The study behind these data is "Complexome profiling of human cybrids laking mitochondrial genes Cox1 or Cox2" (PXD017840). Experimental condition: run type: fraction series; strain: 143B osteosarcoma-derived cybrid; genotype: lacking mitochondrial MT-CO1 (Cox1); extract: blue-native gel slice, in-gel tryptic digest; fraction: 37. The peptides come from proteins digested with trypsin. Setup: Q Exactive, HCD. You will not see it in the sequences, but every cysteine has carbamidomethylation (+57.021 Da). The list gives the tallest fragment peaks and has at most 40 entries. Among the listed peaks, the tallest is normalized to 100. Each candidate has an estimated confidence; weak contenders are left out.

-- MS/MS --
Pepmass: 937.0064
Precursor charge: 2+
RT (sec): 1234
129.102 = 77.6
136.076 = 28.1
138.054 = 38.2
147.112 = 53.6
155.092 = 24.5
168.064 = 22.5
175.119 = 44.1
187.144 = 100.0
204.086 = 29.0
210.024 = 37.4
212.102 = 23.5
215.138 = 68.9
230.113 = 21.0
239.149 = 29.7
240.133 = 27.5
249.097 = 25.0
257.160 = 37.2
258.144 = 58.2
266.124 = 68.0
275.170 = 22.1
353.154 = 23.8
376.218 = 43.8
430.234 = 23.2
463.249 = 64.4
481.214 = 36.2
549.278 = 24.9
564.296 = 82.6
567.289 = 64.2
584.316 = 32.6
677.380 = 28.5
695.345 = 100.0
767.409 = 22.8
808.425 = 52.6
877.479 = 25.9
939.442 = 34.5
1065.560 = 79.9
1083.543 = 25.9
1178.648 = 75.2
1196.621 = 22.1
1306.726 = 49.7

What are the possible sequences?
{"TISQHQISTSIITSTQK": "high"}

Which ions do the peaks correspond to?
129.102 -> y1-H2O | 147.112 -> y1 | 187.144 -> a2 | 212.102 -> int. TQ-H2O | 215.138 -> b2 | 230.113 -> int. TQ | 257.160 -> y2-H2O | 258.144 -> y2-NH3 | 266.124 -> int. QH | 275.170 -> y2 | 353.154 -> int. SQH | 376.218 -> y3 | 430.234 -> b4 | 463.249 -> y4 | 481.214 -> int. SQHQ | 549.278 -> b5-H2O | 564.296 -> y5 | 567.289 -> b5 | 677.380 -> y6 | 695.345 -> b6 | 808.425 -> b7 | 877.479 -> y16-H2O²⁺ | 1083.543 -> b10 | 1178.648 -> y11 | 1196.621 -> b11 | 1306.726 -> y12